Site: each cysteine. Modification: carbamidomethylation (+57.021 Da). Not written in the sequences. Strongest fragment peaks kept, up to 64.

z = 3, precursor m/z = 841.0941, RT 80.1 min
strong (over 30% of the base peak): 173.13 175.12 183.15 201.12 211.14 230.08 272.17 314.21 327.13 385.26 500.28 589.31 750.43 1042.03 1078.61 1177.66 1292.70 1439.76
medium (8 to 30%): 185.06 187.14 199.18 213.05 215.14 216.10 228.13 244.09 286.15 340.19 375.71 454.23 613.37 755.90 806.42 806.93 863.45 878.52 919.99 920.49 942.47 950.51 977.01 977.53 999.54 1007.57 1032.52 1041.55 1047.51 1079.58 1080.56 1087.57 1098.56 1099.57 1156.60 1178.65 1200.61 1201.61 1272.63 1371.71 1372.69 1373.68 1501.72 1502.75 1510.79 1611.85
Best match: DNPIENLNTAFDVAEKHLDIPR - 0.99
PTMs: none
Precursor mass error: -0.2 ppm
Intensity explained: 59%
Cleavages seen: 20 of 21
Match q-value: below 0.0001
Protein match: F-actin cross-linking protein (DPMN_090261, A0A9D4KXE1)
Protein's organism: Dreissena polymorpha
Residues whose order the peaks leave open: D1-N2
Identified fragments: 175.12: y1, 272.17: y2, 385.26: y3, 500.28: y4, 613.37: y5, 750.43: y6, 375.71: y6^2, 878.52: y7, 1007.57: y8, 1078.61: y9, 1177.66: y10, 1292.70: y11, 1439.76: y12, 1510.79: y13, 755.90: y13^2, 1611.85: y14, 806.42: y14^2, 863.45: y15^2, 919.99: y16^2, 977.01: y17^2, 1041.55: y18^2, 230.08: b2, 327.13: b3, 1032.52: y18-H2O^2, 213.05: b2-NH3, 183.15: int(PI-CO), 211.14: int(PI), 216.10: int(NT), 228.13: int(NL), 244.09: int(EN), 340.19: int(PIE), 454.23: int(NPIE), 920.49: y16^2 iso1

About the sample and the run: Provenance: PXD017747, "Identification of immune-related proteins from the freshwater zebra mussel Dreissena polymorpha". Taxon: Dreissena polymorpha. The protease used was trypsin. Run on Q Exactive HF.